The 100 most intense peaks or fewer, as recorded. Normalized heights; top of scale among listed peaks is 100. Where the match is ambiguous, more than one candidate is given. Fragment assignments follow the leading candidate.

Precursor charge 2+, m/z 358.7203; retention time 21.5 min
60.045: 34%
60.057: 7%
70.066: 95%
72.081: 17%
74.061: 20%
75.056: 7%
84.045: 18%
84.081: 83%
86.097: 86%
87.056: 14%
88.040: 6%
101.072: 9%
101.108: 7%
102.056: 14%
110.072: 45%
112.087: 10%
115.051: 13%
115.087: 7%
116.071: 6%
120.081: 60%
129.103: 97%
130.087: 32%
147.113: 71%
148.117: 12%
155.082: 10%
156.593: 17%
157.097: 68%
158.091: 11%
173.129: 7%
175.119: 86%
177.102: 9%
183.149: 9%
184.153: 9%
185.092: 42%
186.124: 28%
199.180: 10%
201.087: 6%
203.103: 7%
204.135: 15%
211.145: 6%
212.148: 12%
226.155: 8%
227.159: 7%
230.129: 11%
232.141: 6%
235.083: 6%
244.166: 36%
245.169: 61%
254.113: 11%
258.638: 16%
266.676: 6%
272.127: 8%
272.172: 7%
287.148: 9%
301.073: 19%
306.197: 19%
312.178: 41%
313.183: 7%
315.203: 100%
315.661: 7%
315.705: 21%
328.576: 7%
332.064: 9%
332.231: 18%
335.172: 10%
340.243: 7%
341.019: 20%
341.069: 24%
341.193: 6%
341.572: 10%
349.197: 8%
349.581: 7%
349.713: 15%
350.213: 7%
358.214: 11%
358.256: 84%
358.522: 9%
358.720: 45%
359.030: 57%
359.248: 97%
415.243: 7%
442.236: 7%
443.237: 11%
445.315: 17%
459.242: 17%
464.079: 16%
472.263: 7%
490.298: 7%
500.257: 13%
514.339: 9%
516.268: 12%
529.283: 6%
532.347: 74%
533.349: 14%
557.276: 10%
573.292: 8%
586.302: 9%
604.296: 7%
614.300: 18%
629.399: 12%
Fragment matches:
- 60.045: a1
- 70.066: immonium P
- 84.081: immonium K-NH3
- 86.097: immonium L/I
- 101.108: immonium K
- 129.103: y1-H2O
- 130.087: y1-NH3
- 147.113: y1
- 148.117: y1+i
- 157.097: a2
- 185.092: b2
- 254.113: b3-H2O
- 266.676: y5^2
- 272.127: b3
- 306.197: y6-H2O^2
- 315.203: y6^2
- 315.705: y6^2+i
- 332.231: y3
- 349.713: p-H2O^2
- 350.213: p-H2O^2+i
- 358.720: p^2
- 442.236: b5
- 445.315: y4
- 514.339: y5-H2O
- 532.347: y5
- 533.349: y5+i
- 629.399: y6
Suggested sequence: SPSLGKK
Probability: 0.99
Next best: none
Mods: none
Formula: C31H57N9O10
Calculated mass: 715.4228 Da
Precursor mass error: +4.5 ppm
Share of listed intensity explained: 45%
Bonds covered: 6 of 6
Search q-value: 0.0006
Neutral mass: 715.426 Da
Residues whose order the peaks leave open: none

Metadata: The sample was taken from Homo sapiens. Sample details: material: anti-Flag immunoprecipitate from whole-cell lysate; extract: Flag affinity pull-down, SDS-PAGE gel bands. The protease here was trypsin. The spectra come from Q Exactive HF, and fragmentation was by HCD.